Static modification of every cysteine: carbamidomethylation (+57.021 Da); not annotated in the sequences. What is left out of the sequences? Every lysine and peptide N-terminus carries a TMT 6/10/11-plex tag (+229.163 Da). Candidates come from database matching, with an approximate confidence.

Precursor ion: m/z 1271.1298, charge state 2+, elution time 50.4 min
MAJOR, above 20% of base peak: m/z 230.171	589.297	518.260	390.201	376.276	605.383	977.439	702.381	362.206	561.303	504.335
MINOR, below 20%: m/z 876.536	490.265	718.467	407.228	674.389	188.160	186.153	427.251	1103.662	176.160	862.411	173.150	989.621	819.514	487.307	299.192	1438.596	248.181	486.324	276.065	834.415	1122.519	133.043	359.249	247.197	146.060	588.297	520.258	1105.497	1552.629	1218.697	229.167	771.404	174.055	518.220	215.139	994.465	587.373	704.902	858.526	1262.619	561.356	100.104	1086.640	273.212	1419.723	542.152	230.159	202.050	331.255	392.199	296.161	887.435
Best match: CQAICDQW(diox)DNLGTLTQK (confidence 90%)
Modifications: dioxidation on W8
Elemental formula: C101[13C]8H175N27[15N]2O36S2
Theoretical neutral mass: 2540.2405 Da
Intensity explained: 86%
Backbone bonds with an ion: 16 of 16
Source protein: Alpha-actinin-3 (Actn3, O88990)
Protein positions: 489-505
Fragment annotation: 230.171 [cleaved tag], 589.297 [b3], 518.260 [b2], 390.201 [b1], 376.276 [y1], 605.383 [y3], 977.439 [b6], 702.381 [b4], 362.206 [a1], 561.303 [a3], 504.335 [y2], 876.536 [y6], 490.265 [a2], 718.467 [y4], 674.389 [a4], 1103.662 [y8], 862.411 [b5], 989.621 [y7], 819.514 [y5], 487.307 [y2-NH3], 1438.596 [b9], 486.324 [y2-H2O], 276.065 [internal CD], 834.415 [a5], 133.043 [imm(C(cam))], 359.249 [y1-NH3], 1105.497 [b7], 1552.629 [b10], 1218.697 [y9], 215.139 [internal TL], 587.373 [y3-H2O], 858.526 [y6-H2O], 1262.619 [precursor-NH3^2], 1086.640 [y8-NH3], 1419.723 [y10-NH3]

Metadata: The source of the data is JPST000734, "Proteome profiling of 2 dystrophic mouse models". The sample was taken from Mus musculus. The proteins had been digested by trypsin. Mass spectrometer: Q Exactive. Fragmentation method: HCD.